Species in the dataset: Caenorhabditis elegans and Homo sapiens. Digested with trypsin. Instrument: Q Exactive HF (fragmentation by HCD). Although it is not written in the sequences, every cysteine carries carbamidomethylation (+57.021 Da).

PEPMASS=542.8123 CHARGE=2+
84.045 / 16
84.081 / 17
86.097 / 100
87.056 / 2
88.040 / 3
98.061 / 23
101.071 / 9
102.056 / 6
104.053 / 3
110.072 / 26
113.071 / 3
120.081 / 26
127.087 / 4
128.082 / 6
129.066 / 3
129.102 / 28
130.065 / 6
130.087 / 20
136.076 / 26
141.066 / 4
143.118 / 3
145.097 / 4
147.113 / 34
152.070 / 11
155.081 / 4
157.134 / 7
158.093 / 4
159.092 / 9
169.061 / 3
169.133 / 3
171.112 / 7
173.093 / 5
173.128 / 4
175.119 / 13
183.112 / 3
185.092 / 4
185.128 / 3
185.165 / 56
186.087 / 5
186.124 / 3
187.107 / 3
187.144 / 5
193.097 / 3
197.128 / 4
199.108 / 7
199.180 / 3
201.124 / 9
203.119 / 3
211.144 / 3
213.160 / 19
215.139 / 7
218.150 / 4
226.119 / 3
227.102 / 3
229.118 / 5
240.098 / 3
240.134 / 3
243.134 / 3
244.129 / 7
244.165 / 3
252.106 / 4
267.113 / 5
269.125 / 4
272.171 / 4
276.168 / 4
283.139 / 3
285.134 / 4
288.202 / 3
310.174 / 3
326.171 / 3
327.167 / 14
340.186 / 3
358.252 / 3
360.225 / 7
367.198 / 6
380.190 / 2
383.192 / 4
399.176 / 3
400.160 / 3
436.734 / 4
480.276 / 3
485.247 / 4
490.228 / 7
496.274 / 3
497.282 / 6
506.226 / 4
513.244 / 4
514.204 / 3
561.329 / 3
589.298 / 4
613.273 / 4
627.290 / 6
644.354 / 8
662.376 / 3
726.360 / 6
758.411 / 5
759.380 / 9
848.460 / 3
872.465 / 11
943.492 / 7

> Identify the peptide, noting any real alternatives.
LVLDFHNVK (secure, 98%)

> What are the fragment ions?
  86.097 immonium L/I
  185.165 a2
  147.113 y1
  129.102 y1-H2O
  110.072 immonium H
  120.081 immonium F
  130.087 y1-NH3
  213.160 b2
  84.081 immonium K-NH3
  872.465 y7
  759.380 y6
  201.124 internal LD-CO
  644.354 y5
  360.225 y3
  497.282 y4
  229.118 internal LD
  513.244 internal LDFH
  436.734 y7++
  285.134 internal FH
  400.160 internal DFH
  514.204 internal DFHN
  399.176 internal FHN
  88.040 immonium D
  87.056 immonium N
  380.190 y6++

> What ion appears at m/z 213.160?
m/z 213.160 is due to b2, that is, the first 2 residues (LV), charge 1+.